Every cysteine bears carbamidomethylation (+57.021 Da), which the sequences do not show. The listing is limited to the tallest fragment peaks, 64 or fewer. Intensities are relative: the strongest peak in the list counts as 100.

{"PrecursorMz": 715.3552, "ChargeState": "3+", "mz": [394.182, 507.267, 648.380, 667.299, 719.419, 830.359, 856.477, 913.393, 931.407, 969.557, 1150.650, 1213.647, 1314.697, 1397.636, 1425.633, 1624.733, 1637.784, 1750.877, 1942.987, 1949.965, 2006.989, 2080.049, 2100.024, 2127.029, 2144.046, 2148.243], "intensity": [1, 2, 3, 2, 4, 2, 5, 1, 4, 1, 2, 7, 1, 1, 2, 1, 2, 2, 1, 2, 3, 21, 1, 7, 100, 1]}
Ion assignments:
| m/z | ion |
|---|---|
| 394.182 | b4+ |
| 507.267 | b5+ |
| 648.380 | y5+ |
| 667.299 | b6+ |
| 719.419 | y6+ |
| 830.359 | b7+ |
| 856.477 | y7+ |
| 913.393 | b8-H2O+ |
| 931.407 | b8+ |
| 969.557 | y8+ |
| 1213.647 | y10+ |
| 1314.697 | y11+ |
| 1397.636 | a12+ |
| 1425.633 | b12+ |
| 1624.733 | b14+ |
| 1637.784 | y13+ |
| 1750.877 | y14+ |
| 1942.987 | y17-CH4SO+ |
| 1949.965 | y16+ |
| 2006.989 | y17+ |
| 2144.046 | prec+ |
Call: HGAQLCYTPM(ox)LHAQVFVR
Conf.: 99%
Elemental formula: C95H146N28O25S2; Monoisotopic mass: 2143.0455 Da; Backbone bonds with an ion: 12 of 17; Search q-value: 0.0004; Protein's organism: Mus musculus; Neutral mass: 2143.044 Da

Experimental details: The biological source of the sample is Mus musculus. Conditions of this sample: treatment: proximity-dependent biotinylation of Lima1 interactors; extract: anti-biotin antibody enrichment of biotinylated peptides. Proteolysis was carried out with trypsin. These spectra were measured on timsTOF Pro. Charge deconvolution was applied to those fragments whose charge was readable.